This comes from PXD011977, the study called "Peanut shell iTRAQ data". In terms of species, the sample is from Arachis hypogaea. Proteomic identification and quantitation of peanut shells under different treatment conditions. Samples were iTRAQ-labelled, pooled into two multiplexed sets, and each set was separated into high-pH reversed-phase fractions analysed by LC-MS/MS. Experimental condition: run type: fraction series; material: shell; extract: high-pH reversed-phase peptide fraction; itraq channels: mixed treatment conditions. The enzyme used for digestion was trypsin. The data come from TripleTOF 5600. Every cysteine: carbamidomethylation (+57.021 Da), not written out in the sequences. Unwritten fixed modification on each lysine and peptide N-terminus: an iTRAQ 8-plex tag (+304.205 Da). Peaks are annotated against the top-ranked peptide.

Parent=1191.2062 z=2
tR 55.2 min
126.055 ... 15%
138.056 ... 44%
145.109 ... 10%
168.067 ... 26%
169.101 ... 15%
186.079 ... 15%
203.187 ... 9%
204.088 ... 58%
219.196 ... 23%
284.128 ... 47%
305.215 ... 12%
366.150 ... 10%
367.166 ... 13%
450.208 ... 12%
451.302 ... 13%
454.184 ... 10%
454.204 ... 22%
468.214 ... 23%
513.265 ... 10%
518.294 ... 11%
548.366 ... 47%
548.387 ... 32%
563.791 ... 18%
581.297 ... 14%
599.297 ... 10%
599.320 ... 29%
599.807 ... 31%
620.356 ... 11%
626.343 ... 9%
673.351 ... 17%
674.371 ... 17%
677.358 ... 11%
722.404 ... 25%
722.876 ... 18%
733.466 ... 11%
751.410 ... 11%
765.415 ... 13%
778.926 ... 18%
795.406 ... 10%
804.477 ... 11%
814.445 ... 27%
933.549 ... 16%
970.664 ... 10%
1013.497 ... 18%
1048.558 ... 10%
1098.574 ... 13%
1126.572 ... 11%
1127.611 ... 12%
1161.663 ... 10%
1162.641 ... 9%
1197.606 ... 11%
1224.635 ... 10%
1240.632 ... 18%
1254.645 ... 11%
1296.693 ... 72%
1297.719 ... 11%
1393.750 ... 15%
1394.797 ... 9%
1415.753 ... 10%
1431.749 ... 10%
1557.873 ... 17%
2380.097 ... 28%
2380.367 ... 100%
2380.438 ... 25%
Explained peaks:
y6 970.664
b4 733.466
b6 933.549
b8 1161.663
b10-H2O 1393.750
tag ion 305.215
Best hit: MALIAEEVSYPIVIPK
Confidence: highly likely
Also possible: none in contention
Calculated mass: 2380.3901 Da; Share of listed intensity explained: 6%; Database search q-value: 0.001; From protein: glucan endo-1,3-beta-D-glucosidase (Ahy_A04g017529, A0A445DBB9); Location: 355-370